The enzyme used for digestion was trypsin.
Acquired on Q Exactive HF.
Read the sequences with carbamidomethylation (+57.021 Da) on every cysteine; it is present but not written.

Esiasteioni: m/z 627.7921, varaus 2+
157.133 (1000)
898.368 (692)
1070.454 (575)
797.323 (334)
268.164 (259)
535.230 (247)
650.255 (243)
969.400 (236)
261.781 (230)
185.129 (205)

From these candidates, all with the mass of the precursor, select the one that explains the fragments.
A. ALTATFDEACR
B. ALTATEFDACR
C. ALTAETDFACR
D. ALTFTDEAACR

A
Matching the b and y ions to the spectrum gives 7 for A, 5 for B, 4 for C and 3 for D.

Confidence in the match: 99%
Peak annotations: 535.230 (y4), 650.255 (y5), 797.323 (y6), 898.368 (y7), 969.400 (y8), 1070.454 (y9), 185.129 (b2), 268.164 (b3-H2O), 157.133 (a2)